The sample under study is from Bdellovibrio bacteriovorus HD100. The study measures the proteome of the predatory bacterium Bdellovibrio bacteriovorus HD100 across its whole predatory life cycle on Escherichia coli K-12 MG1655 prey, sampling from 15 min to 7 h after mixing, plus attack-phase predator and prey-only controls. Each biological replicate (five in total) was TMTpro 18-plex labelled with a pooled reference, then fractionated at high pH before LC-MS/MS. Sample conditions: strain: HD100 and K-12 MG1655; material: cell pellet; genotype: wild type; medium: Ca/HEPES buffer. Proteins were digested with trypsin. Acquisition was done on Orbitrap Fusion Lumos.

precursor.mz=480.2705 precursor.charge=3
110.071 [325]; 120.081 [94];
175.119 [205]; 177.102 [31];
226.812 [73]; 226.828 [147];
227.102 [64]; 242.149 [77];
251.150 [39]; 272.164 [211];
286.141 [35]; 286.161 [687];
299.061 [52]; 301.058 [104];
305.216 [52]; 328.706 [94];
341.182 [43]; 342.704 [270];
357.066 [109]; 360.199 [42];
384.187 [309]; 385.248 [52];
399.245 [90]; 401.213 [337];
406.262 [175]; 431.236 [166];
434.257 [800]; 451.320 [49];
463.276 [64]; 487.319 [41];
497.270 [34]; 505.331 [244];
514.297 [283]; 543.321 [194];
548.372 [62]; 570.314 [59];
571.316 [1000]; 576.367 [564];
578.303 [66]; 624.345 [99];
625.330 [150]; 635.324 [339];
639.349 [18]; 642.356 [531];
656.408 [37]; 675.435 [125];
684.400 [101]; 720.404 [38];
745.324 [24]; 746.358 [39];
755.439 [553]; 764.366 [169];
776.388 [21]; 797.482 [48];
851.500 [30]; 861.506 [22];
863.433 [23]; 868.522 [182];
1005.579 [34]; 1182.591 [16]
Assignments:
120.081 → Imm-F
175.119 → y(1)
286.141 → int(VEG)
305.216 → cleaved tag
360.199 → y(3)
406.262 → b(1)
431.236 → y(4)
487.319 → b(2)-H2O
505.331 → b(2)
548.372 → a(3)
576.367 → b(3)
578.303 → y(5)
635.324 → y(6)
675.435 → b(4)
746.358 → y(7)-H2O
764.366 → y(7)
861.506 → b(6)
863.433 → y(8)
Top hit: [+304.2071]-TVAVEGFANAR
Certainty: almost certain, 99%
PTMs: a TMTpro tag on the N-terminus | Chemical formula: C57[13C]7H104N16[15N]2O19 | Calculated mass: 1437.7901 Da | Precursor mass error: -0.3 ppm | Share of listed intensity explained: 25% | Measured neutral mass: 1437.790 Da | Residues the ladder does not order: N9-A10
Likely also present: [+304.2071]-EHLLQLPER (3+), giving y(3) 401.213, y(4) 514.297, b(2) 571.316, y(5) 642.356, b(3) 684.400, y(6) 755.439, b(4) 797.482, y(7) 868.522, y(8) 1005.579